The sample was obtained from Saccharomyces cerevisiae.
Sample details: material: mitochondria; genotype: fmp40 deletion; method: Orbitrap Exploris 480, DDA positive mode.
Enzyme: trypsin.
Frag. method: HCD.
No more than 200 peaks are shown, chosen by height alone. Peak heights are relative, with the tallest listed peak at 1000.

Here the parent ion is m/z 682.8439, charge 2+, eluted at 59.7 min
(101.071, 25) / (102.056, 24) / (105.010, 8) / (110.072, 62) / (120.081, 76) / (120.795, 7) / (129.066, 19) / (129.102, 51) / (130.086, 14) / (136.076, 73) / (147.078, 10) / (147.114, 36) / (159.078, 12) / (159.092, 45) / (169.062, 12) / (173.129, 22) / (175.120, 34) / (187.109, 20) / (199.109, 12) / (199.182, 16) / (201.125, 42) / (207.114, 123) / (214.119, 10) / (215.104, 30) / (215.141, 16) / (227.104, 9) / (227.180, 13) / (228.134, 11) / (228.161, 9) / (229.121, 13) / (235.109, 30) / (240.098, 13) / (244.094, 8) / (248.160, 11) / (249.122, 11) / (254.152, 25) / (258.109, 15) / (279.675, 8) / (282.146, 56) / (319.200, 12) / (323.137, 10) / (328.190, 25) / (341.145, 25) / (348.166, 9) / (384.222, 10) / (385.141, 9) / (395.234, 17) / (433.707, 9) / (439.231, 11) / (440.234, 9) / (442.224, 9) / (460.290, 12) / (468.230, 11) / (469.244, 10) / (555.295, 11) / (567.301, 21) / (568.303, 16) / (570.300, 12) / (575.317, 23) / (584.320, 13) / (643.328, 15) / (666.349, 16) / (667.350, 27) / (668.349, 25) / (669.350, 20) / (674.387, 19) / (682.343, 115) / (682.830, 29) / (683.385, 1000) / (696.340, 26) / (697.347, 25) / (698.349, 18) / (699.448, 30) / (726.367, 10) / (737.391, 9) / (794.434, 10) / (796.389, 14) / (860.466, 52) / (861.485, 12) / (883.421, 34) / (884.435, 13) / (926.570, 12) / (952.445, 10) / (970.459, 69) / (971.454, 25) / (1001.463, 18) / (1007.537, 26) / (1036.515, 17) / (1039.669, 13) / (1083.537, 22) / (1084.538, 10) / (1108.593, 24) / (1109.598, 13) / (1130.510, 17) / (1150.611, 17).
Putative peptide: AN[-17.0265]LLSSSNFEATK
P(correct): 0.70
Measured neutral mass: 1363.673 Da
Fragment ions:
F immonium: 120.081
y9: 970.459
b3: 282.146
y1-H2O: 129.102
y1: 147.114
y8: 883.421
a3: 254.152
y9 13C: 971.454
E immonium: 102.056
y10: 1083.537
b4: 395.234
y1-NH3: 130.086
y7: 796.389
y3: 319.200
b2: 169.062
y2: 248.160
y10 13C: 1084.538
y9-H2O: 952.445